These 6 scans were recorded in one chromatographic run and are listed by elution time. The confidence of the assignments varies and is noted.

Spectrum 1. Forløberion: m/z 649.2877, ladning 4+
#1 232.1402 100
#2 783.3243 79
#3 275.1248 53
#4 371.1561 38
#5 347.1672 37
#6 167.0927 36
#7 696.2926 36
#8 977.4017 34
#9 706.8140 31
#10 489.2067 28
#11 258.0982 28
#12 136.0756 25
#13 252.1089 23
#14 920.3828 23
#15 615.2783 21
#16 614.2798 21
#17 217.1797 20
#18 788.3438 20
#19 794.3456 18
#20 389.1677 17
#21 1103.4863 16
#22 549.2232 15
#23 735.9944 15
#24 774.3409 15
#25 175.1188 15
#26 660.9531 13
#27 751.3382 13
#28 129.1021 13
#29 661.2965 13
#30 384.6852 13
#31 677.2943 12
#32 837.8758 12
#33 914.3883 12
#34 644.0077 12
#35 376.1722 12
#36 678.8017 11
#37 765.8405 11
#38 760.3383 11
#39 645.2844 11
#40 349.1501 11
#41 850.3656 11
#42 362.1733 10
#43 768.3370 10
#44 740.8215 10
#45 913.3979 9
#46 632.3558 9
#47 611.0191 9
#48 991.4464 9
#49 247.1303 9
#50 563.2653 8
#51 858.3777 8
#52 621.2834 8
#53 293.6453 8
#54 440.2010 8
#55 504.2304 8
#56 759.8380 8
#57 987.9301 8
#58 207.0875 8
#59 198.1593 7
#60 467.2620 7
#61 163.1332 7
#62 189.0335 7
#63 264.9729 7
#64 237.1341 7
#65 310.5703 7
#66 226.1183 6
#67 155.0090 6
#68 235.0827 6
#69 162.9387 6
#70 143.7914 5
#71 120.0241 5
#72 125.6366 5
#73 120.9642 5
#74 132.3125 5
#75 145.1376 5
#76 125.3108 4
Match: HHNPQHQQYANYVH[Carbamidomethyl]SFSDDGR
Certainty: more likely than not, 65%
Competing matches: n/a
Identified fragments: 136.0756 [immonium Y], 175.1188 [y1], 226.1183 [int PQ], 232.1402 [y2], 247.1303 [a2], 252.1089 [int HN], 275.1248 [b2], 347.1672 [y3], 349.1501 [int YAN], 371.1561 [b3-H2O], 376.1722 [b6 2+], 389.1677 [b3], 440.2010 [b7 2+], 489.2067 [y8 2+], 504.2304 [b8 2+], 549.2232 [y5], 614.2798 [b5], 621.2834 [b10 2+], 660.9531 [y16 3+], 677.2943 [y11 2+], 696.2926 [y6], 735.9944 [y18 3+], 751.3382 [b6], 759.8380 [b12 2+], 760.3383 [b12 2+ M+1], 783.3243 [y7], 788.3438 [b19 3+], 794.3456 [y13 2+], 858.3777 [y14 2+], 913.3979 [y15-H2O 2+], 977.4017 [y8], 1103.4863 [y18 2+]

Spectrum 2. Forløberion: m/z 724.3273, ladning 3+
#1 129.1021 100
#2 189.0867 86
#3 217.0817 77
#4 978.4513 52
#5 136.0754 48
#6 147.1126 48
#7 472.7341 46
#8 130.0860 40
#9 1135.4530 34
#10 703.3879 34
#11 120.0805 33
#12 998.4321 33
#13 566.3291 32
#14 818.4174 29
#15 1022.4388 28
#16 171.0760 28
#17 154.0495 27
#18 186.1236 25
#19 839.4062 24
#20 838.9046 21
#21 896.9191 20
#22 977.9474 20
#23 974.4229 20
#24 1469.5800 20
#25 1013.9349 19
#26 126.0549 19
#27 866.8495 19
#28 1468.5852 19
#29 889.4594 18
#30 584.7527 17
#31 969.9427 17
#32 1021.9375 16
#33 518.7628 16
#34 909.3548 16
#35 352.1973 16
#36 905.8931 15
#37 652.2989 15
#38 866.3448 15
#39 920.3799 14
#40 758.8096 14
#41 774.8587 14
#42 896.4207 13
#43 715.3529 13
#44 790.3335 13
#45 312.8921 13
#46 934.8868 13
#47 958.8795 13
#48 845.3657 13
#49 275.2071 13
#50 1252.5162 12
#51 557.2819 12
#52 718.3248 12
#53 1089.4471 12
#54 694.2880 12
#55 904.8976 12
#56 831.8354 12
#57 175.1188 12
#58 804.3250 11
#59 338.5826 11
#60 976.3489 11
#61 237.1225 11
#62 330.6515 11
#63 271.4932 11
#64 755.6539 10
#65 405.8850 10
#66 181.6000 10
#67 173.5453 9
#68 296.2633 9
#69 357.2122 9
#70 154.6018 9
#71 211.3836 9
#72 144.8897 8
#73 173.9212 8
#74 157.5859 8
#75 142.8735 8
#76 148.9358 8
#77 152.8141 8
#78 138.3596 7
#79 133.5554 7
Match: unassigned

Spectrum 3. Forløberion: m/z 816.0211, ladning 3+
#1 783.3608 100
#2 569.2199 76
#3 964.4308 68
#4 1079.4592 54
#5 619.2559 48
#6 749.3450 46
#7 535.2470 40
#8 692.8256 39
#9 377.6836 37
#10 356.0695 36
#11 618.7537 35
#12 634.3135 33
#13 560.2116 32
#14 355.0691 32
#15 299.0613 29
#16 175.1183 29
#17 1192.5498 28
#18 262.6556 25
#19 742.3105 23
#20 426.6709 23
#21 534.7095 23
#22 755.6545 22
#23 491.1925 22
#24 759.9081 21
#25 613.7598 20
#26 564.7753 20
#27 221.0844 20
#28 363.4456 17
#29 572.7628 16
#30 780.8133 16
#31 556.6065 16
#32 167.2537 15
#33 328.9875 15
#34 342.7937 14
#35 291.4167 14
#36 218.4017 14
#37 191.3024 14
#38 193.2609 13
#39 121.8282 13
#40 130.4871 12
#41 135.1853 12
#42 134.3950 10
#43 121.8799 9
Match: RRQT[Phospho]DDESSVLDSQDVSSADR
Certainty: almost certain, 98%
Competing matches: n/a
Identified fragments: 175.1183 [y1], 262.6556 [b4-H3PO4 2+], 377.6836 [b6-H3PO4 2+], 426.6709 [b6 2+], 491.1925 [b7 2+], 534.7095 [b8 2+], 535.2470 [y5], 569.2199 [b9-H2O 2+], 618.7537 [b10-H2O 2+], 619.2559 [b10-H2O 2+ M+1], 634.3135 [y6], 692.8256 [b12-H3PO4 2+], 749.3450 [y7], 783.3608 [prec-H3PO4 3+], 964.4308 [y9], 1079.4592 [y10], 1192.5498 [y11]

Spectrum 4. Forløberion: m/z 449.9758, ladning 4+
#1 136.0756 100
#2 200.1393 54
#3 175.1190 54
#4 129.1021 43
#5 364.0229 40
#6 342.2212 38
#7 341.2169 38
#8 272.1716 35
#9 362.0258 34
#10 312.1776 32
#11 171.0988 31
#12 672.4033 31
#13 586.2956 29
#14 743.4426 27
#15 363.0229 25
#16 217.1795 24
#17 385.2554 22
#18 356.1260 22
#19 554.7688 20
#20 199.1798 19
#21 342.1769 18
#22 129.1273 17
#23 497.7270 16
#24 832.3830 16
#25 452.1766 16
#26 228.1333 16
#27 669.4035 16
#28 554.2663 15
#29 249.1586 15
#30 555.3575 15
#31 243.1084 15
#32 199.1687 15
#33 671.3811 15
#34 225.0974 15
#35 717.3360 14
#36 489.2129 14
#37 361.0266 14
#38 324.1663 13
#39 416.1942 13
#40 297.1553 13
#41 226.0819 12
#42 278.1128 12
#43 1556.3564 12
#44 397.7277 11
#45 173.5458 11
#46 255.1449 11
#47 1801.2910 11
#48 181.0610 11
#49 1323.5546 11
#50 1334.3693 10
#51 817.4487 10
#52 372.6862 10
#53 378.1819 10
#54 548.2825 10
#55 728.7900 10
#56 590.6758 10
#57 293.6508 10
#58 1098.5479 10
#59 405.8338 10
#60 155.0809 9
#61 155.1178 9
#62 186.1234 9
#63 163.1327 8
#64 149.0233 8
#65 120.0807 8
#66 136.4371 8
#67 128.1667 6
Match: QNVYAILYNMHHHR as its M+1 isotope
Certainty: almost certain, 99%
Competing matches: n/a
Identified fragments: 136.0756 [immonium Y], 175.1190 [y1], 225.0974 [b2-H2O], 226.0819 [b2-NH3], 243.1084 [b2], 293.6508 [y4 2+], 312.1776 [y2], 324.1663 [b3-H2O], 342.1769 [b3], 416.1942 [y6 2+], 489.2129 [y7-NH3 2+], 497.7270 [y7 2+], 554.2663 [y8 2+], 554.7688 [y8 2+ M+1], 586.2956 [y4], 717.3360 [y5]

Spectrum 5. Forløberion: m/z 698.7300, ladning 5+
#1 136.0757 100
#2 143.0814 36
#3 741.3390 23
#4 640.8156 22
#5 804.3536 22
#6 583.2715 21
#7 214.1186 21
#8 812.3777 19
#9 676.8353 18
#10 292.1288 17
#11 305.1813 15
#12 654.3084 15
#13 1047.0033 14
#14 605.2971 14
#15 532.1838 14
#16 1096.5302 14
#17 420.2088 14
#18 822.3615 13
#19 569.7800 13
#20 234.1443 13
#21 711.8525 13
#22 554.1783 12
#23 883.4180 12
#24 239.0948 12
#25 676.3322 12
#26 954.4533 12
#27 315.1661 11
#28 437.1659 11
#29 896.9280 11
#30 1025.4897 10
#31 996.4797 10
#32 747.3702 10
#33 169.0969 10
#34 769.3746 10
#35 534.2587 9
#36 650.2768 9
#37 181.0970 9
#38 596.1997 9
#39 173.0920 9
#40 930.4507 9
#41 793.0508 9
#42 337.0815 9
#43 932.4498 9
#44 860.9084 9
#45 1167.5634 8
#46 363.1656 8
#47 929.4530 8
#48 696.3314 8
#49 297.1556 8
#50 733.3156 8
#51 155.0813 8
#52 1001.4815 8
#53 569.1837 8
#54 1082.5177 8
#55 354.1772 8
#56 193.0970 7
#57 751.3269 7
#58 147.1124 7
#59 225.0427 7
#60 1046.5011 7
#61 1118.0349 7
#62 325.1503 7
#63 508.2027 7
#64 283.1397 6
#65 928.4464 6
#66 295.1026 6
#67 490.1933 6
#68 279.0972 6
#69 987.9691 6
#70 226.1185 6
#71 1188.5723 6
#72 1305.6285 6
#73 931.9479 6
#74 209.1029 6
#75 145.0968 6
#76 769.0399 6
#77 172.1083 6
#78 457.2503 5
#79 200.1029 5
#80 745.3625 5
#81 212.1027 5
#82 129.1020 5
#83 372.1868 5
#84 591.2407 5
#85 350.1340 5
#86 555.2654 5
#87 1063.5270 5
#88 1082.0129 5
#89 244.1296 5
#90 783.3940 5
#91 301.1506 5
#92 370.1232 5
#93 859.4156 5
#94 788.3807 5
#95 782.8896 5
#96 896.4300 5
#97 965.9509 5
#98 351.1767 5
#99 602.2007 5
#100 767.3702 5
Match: AAATGYDTAYQAAAATQAAHAHAHAAAAAASAYDASK as its M+1 isotope
Certainty: almost certain, 99%
Competing matches: n/a
Identified fragments: 129.1020 [y1-H2O], 136.0757 [immonium Y], 143.0814 [b2], 145.0968 [int AT-CO], 147.1124 [y1], 155.0813 [int AT-H2O], 172.1083 [int QA-CO], 173.0920 [int AT], 200.1029 [int QA], 209.1029 [int AH], 214.1186 [b3], 226.1185 [int AAT-H2O], 234.1443 [y2], 244.1296 [int AAT], 279.0972 [int YD], 283.1397 [int ATQ-H2O], 292.1288 [int YQ], 297.1556 [b4-H2O], 301.1506 [int ATQ], 305.1813 [y3], 315.1661 [b4], 350.1340 [int AYD], 351.1767 [int AAHA], 354.1772 [b5-H2O], 363.1656 [int AYQ], 372.1868 [b5], 420.2088 [y4], 437.1659 [int TGYD], 583.2715 [y5], 650.2768 [b7], 654.3084 [y6], 733.3156 [b8-H2O], 741.3390 [y7], 745.3625 [y24 3+], 751.3269 [b8], 769.0399 [y25 3+], 769.3746 [y25 3+ M+1], 804.3536 [b9-H2O], 812.3777 [y8], 822.3615 [b9], 860.9084 [y18 2+], 883.4180 [y9], 896.4300 [y19 2+], 896.9280 [y19 2+ M+1], 931.9479 [y20 2+], 932.4498 [y20 2+ M+1], 954.4533 [y10], 1025.4897 [y11], 1046.5011 [y22 2+], 1047.0033 [y22 2+ M+1], 1082.0129 [y23 2+], 1082.5177 [y23 2+ M+1], 1096.5302 [y12], 1167.5634 [y13], 1188.5723 [y26 2+]

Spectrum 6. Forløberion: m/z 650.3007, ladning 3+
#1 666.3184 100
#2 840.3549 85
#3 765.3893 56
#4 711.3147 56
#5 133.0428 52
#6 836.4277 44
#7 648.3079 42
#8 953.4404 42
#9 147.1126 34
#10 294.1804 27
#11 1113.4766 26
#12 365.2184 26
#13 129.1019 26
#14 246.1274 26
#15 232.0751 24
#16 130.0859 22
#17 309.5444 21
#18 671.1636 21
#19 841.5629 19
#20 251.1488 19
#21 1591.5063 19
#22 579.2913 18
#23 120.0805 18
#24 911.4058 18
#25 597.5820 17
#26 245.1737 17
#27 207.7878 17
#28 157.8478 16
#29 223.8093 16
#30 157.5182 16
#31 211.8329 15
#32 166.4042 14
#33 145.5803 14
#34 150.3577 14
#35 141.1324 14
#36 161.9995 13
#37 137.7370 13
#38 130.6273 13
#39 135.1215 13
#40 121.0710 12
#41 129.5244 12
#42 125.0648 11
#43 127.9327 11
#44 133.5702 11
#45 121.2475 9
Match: unidentified

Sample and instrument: Cleaved with trypsin. Instrument for these spectra: Orbitrap Fusion.